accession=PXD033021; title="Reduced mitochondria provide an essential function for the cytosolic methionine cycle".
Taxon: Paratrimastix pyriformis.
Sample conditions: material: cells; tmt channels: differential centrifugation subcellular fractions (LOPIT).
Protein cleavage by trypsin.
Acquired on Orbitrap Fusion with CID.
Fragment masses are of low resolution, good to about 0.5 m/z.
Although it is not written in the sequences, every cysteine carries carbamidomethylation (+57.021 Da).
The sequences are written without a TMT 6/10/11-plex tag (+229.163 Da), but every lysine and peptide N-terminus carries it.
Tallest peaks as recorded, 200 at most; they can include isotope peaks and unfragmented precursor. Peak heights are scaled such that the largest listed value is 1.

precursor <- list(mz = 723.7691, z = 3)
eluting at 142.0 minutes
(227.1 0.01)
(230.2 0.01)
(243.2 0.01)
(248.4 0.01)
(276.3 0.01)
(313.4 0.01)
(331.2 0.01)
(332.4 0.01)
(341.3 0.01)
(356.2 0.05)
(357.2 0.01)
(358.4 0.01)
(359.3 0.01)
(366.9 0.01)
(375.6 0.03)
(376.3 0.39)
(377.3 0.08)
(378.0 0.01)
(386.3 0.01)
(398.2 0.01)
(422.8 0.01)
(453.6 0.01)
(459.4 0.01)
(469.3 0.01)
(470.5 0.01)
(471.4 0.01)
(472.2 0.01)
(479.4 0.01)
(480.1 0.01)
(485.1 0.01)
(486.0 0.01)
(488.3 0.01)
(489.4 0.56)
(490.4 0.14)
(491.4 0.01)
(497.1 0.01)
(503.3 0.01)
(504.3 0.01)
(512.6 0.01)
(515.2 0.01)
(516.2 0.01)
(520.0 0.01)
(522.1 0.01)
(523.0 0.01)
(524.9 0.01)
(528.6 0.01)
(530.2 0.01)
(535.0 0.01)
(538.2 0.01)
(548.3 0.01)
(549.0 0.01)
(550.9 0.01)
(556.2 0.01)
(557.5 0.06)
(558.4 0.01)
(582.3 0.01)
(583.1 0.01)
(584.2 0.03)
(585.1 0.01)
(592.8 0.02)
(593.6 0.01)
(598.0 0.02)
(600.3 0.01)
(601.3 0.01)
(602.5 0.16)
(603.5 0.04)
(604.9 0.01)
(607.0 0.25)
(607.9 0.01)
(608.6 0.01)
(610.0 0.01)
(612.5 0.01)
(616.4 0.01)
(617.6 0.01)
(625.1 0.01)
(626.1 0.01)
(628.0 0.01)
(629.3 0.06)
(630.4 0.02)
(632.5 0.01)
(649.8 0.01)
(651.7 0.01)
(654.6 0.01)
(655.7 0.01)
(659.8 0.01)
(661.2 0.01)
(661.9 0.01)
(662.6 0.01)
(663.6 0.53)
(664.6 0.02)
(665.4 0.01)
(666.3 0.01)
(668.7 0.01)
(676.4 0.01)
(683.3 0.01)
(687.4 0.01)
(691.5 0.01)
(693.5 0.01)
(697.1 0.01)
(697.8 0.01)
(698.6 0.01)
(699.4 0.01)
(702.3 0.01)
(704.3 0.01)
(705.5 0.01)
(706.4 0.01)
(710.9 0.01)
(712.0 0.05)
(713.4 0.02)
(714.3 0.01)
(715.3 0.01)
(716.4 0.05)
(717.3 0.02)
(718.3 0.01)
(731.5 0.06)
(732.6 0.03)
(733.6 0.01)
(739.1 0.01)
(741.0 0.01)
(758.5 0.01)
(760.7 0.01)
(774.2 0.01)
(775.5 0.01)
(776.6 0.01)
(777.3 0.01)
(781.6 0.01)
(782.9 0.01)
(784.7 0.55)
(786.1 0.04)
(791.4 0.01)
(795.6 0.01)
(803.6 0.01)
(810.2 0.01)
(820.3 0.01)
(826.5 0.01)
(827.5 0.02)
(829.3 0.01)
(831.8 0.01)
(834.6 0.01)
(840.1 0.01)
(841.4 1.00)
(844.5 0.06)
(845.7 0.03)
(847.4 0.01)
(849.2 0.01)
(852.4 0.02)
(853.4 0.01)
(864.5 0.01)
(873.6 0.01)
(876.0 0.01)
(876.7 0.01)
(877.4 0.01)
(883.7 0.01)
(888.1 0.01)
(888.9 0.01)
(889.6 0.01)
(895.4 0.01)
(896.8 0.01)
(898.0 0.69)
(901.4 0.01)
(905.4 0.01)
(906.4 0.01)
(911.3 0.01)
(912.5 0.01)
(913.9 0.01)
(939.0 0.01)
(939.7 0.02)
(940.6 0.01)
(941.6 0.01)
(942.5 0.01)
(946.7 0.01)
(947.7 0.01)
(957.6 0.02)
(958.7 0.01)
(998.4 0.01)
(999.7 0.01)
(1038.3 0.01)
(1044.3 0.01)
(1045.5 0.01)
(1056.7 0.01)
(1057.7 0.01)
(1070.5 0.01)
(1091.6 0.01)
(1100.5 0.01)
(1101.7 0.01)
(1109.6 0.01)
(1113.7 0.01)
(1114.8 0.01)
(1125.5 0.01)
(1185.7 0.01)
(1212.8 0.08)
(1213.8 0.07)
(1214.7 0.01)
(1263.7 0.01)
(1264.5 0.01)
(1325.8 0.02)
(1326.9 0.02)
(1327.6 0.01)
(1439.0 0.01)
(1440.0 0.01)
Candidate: TQGLSPQDGVILEIIK - confident, 99%
Share of listed intensity explained: 78% | Bond coverage: 8 of 15 | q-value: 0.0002 | From protein: DNA-directed RNA polymerase III subunit RPC6 (PAPYR_2943, A0ABQ8UQY9) | Organism: Paratrimastix pyriformis | Precursor neutral mass: 2168.285 Da
Interpreted peaks:
- 841.4: b14^2
- 898.0: b15^2
- 489.4: y2
- 784.7: b13^2
- 663.6: b11^2
- 376.3: y1
- 607.0: b10^2
- 602.5: y3
- 490.4: y2 isotope
- 1212.8: b10
- 377.3: y1 isotope
- 1213.8: b10 isotope
- 731.5: y4
- 844.5: y5
- 629.3: b4
- 716.4: b5
- 603.5: y3 isotope
- 732.6: y4 isotope
- 717.3: b5 isotope
- 1325.8: b11
- 1326.9: b11 isotope
- 630.4: b4 isotope